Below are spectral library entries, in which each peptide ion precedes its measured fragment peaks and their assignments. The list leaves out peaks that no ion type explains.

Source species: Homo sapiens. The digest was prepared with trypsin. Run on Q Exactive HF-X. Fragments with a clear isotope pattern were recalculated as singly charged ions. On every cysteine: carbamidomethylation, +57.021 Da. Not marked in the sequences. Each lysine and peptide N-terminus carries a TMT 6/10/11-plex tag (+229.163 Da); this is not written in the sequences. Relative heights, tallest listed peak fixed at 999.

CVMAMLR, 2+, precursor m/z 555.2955
104.05   164 Imm-M, 112.09   58 Imm-R-NH3, 158.09   128 y1-NH3, 175.12   573 y1
230.17   999 cleaved tag, 271.18   131 y2-NH3, 288.20   44 y2, 302.15   48 internal VMA
362.21   93 a1, 390.20   198 b1, 402.22   40 y3-NH3, 461.28   52 a2
489.27   241 b2, 620.31   345 b3, 663.35   55 a4, 691.35   497 b4
720.39   56 y6, 794.39   30 a5, 822.39   166 b5, 1109.59   501 precursor
Match confidence: 98%

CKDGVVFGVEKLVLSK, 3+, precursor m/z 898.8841
120.08   85 Imm-F, 230.17   452 cleaved tag, 376.28   84 y1, 390.20   14 b1
463.31   80 y2, 576.39   79 y3, 675.46   60 y4, 788.55   44 y5
862.49   124 b3, 990.59   33 a5, 1018.58   64 b5, 1117.65   58 b6
1145.81   56 y6, 1264.71   24 b7, 1274.85   36 y7, 1321.74   57 b8
1420.81   23 b9, 1430.94   28 y9, 1549.85   31 b10, 1578.01   39 y10
1677.07   16 y11, 1833.17   60 y13, 1879.12   23 a11, 1907.11   103 b11
1992.20   26 a12, 2020.19   75 b12, 2119.26   61 b13, 2232.34   35 b14
2694.65   999 precursor
Match confidence: 99%